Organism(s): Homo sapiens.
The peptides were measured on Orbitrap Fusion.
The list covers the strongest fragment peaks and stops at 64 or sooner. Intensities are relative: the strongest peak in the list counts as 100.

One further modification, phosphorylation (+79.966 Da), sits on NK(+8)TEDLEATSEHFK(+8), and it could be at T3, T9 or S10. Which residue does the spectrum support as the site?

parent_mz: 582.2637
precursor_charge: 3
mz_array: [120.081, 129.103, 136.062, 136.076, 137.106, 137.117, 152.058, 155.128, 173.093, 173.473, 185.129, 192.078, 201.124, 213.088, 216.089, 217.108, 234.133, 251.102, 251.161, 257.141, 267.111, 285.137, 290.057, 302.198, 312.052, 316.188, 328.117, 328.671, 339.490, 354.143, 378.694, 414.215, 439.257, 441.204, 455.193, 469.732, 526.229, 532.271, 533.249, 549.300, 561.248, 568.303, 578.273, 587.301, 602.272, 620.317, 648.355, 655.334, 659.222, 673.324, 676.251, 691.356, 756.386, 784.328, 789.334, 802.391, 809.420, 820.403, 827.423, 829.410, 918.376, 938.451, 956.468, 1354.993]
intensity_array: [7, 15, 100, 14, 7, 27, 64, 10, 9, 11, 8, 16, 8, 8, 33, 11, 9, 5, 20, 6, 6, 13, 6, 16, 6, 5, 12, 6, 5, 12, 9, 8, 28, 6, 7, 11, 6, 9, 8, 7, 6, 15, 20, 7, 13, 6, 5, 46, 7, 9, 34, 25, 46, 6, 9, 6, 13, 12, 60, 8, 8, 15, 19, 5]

b5+ at 676.251, y6+ at 756.386 and y7+ at 827.423 can be explained by T3 but not by T9. For y5+ at 655.334, y6+ at 756.386 and y7+ at 827.423, T3 gives a match and placement on S10 gives none. The site turns out to be T3: NK(+8)T(ph)EDLEATSEHFK(+8).

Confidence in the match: confident
Annotation: 155.128 y1+, 302.198 y2+, 439.257 y3+, 568.303 y4+, 655.334 y5+, 756.386 y6+, 378.694 y6++, 827.423 y7+, 414.215 y7++, 956.468 y8+, 251.161 b2+, 676.251 b5+, 789.334 b6+, 918.376 b7+, 137.117 y1-H2O+, 809.420 y7-H2O+, 938.451 y8-H2O+, 469.732 y8-H2O++, 234.133 b2-NH3+, 578.273 b5-H3PO4+, 659.222 b5-NH3+, 691.356 b6-H3PO4+, 820.403 b7-H3PO4+, 673.324 b12-H3PO4++, 173.093 int. AT, 257.141 int. HF-CO, 267.111 int. EH, 285.137 int. HF, 354.143 int. SEH, 455.193 int. TSEH, 120.081 imm F